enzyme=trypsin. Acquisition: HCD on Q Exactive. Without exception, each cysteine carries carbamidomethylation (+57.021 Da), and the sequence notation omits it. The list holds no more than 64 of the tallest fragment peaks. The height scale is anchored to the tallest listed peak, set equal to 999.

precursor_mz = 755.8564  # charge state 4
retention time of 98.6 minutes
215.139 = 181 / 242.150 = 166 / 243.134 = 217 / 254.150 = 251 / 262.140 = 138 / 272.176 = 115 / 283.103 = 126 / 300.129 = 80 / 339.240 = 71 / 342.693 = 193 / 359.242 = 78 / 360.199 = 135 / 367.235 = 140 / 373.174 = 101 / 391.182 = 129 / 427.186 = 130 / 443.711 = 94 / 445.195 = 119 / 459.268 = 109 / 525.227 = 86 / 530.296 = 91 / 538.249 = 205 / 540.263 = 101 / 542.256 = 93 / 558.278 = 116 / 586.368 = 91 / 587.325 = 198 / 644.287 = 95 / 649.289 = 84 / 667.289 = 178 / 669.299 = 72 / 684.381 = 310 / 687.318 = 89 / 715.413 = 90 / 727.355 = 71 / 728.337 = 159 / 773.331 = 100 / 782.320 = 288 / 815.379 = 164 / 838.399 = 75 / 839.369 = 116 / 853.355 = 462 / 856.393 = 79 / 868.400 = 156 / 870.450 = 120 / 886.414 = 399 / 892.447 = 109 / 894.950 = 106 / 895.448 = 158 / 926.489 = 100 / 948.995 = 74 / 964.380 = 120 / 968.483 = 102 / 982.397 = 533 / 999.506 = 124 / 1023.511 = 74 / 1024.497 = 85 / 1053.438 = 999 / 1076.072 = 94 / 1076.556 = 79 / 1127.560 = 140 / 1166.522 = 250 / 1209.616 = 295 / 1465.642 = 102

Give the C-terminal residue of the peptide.
Lysine (K).

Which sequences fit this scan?
IEDSIEQAIQWLEGNQLAEADEFEDK, 0.99

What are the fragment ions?
1053.44 = y9; 982.40 = y8; 853.36 = y7; 886.41 = b8; 782.32 = y6; 1166.52 = y10; 243.13 = b2; 538.25 = y4; 215.14 = a2; 667.29 = y5; 242.15 = int. IQ; 815.38 = b7; 868.40 = b8-H2O; 1127.56 = b10; 262.14 = y2; 427.19 = y7^2+; 391.18 = y3; 999.51 = b9; 964.38 = y8-H2O; 445.20 = b4; 558.28 = b5; 1465.64 = y13; 540.26 = b5-H2O; 373.17 = y3-H2O; 687.32 = b6; 649.29 = y5-H2O; 300.13 = int. GNQ; 669.30 = b6-H2O

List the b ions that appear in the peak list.
b2, b4, b5, b6, b7, b8, b9 and b10.

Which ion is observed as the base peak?
At m/z 1053.438: y9, corresponding to the last 9 residues (AEADEFEDK), charge 1+.

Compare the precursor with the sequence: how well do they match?
By calculation the m/z is 755.8556, which means an error of +1.0 ppm.

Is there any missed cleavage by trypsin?
Missed cleavages: none.